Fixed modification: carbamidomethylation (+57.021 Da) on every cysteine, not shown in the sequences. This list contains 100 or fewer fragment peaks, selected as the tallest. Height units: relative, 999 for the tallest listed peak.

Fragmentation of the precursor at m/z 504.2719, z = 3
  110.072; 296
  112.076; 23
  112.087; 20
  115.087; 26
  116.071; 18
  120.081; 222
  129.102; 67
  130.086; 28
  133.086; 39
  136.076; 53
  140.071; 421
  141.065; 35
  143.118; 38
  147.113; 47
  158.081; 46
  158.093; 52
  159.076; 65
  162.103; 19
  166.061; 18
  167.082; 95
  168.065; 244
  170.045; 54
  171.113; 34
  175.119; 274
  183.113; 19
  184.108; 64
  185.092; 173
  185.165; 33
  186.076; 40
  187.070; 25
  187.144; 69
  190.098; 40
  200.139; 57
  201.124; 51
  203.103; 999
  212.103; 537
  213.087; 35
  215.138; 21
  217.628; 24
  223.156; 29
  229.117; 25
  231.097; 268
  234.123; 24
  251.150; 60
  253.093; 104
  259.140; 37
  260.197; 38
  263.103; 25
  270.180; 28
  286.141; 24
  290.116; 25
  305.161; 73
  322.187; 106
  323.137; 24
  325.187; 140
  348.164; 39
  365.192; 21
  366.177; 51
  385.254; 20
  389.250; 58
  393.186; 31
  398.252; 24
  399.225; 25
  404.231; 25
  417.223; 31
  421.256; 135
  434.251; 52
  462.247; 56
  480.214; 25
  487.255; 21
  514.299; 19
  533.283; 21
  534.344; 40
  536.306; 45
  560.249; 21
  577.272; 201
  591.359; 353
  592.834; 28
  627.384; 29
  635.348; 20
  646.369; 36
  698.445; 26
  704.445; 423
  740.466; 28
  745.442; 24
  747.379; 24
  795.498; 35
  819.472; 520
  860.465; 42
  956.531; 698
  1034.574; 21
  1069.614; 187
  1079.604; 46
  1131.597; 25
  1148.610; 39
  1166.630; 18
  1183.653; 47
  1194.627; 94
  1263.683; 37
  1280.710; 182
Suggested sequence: TEPNLHDLGLVFR, almost certain
Formula: C68H107N19O20
Calculated mass: 1509.7940 Da
Precursor error: -0.1 ppm
Explained intensity: 69%
Backbone bonds with an ion: 11 of 12
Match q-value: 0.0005
Neutral mass: 1509.794 Da
Assignments: 110.072: immonium H, 112.087: immonium R-NH3, 120.081: immonium F, 143.118: internal-LG-CO, 158.093: y(1)-NH3, 171.113: internal-LG, 175.119: y(1), 184.108: internal-PN-CO, 201.124: internal-DL-CO, 203.103: a(2), 212.103: internal-PN, 213.087: b(2)-H2O, 223.156: internal-LH-CO, 229.117: internal-DL, 231.097: b(2), 251.150: internal-LH, 253.093: internal-HD, 270.180: internal-GLV, 286.141: internal-DLG, 305.161: y(2)-NH3, 322.187: y(2), 325.187: internal-PNL, 365.192: internal-NLH, 366.177: internal-LHD, 399.225: internal-DLGL, 404.231: y(3)-NH3, 421.256: y(3), 462.247: internal-PNLH, 534.344: y(4), 577.272: internal-PNLHD, 591.359: y(5), 704.445: y(6), 819.472: y(7), 956.531: y(8), 1069.614: y(9), 1166.630: y(10)-NH3, 1183.653: y(10), 1263.683: y(11)-NH3, 1280.710: y(11)

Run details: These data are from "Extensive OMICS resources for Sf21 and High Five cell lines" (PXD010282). Species in the dataset: Spodoptera frugiperda and Trichoplusia ni. Sample details: strain: Sf21; material: cells; extract: tryptic peptides, high pH reversed-phase prefractionated; method: MaxQuant Andromeda peak list, HCD FTMS. Protein cleavage by trypsin. Charge deconvolution was applied to those fragments whose charge was readable.